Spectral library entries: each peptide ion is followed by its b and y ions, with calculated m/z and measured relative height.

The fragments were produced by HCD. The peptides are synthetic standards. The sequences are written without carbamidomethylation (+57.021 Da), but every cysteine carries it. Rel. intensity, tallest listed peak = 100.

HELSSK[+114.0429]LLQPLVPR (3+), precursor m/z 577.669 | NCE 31
175.119 : 3 "y1"
267.109 : 11 "b2"
272.172 : 12 "y2"
291.192 : 14 "y5(2+)"
355.221 : 1 "y6(2+)"
371.240 : 4 "y3"
380.193 : 4 "b3"
398.701 : 1 "b6(2+)"
455.243 : 9 "b7(2+)"
467.225 : 4 "b4"
484.324 : 5 "y4"
511.785 : 10 "b8(2+)"
554.257 : 4 "b5"
575.814 : 6 "b9(2+)"
581.377 : 100 "y5"
709.436 : 26 "y6"
796.395 : 7 "b6"
822.520 : 14 "y7"
909.479 : 10 "b7"
935.604 : 3 "y8"
1022.563 : 5 "b8"
1150.621 : 2 "b9"

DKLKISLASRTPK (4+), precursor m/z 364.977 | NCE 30
147.113 : 14 "y1"
243.158 : 3 "b4(2+)"
244.129 : 15 "b2"
244.166 : 10 "y2"
287.171 : 2 "y8(3+)"
294.677 : 3 "y5(2+)"
299.700 : 11 "b5(2+)"
324.866 : 4 "y9(3+)"
330.195 : 43 "y6(2+)"
343.216 : 4 "b6(2+)"
345.213 : 3 "y3"
357.213 : 28 "b3"
367.564 : 6 "y10(3+)"
371.564 : 7 "b10(3+)"
386.737 : 34 "y7(2+)"
399.758 : 3 "b7(2+)"
405.259 : 24 "y11(3+)"
430.253 : 100 "y8(2+)"
437.598 : 3 "b12(3+)"
447.957 : 7 "y12(3+)"
485.308 : 13 "b4"
486.795 : 35 "y9(2+)"
501.314 : 3 "y4"
550.843 : 13 "y10(2+)"
588.346 : 25 "y5"
607.367 : 3 "b11(2+)"
659.383 : 55 "y6"
685.424 : 3 "b6"
772.468 : 5 "y7"
798.508 : 1 "b7"
859.500 : 9 "y8"

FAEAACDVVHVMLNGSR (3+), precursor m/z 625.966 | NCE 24
175.119 : 1 "y1"
219.113 : 48 "b2"
319.172 : 1 "y3"
348.155 : 17 "b3"
419.193 : 9 "b4"
433.215 : 3 "y4"
457.237 : 5 "y8(2+)"
490.230 : 2 "b5"
506.771 : 4 "y9(2+)"
546.299 : 4 "y5"
550.745 : 1 "b10(2+)"
556.306 : 4 "y10(2+)"
600.279 : 2 "b11(2+)"
613.819 : 9 "y11(2+)"
677.340 : 7 "y6"
693.834 : 34 "y12(2+)"
729.353 : 46 "y13(2+)"
764.872 : 71 "y14(2+)"
776.408 : 5 "y7"
829.393 : 100 "y15(2+)"
864.911 : 33 "y16(2+)"
913.467 : 7 "y8"
963.424 : 1 "b9"
1012.536 : 4 "y9"

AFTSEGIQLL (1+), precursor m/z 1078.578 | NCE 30
132.102 : 27 "y1"
219.113 : 37 "b2"
245.186 : 8 "y2"
320.160 : 50 "b3"
373.245 : 38 "y3"
407.193 : 11 "b4"
536.235 : 20 "b5"
593.257 : 100 "b6"
706.341 : 64 "b7"
834.399 : 33 "b8"
947.483 : 23 "b9"

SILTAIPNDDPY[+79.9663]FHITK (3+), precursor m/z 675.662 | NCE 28
147.113 : 3 "y1"
201.123 : 34 "b2"
248.160 : 8 "y2"
314.207 : 7 "b3"
361.245 : 3 "y3"
415.255 : 4 "b4"
486.292 : 4 "b5"
493.231 : 16 "y7(2+)"
498.303 : 1 "y4"
550.744 : 1 "y8(2+)"
645.372 : 3 "y5"
713.806 : 100 "y11(2+)"
770.348 : 11 "y12(2+)"
805.866 : 2 "y13(2+)"
856.390 : 4 "y14(2+)"
912.932 : 3 "y15(2+)"
985.454 : 36 "y7"
1100.481 : 8 "y8"
1215.508 : 5 "y9"
1426.604 : 26 "y11"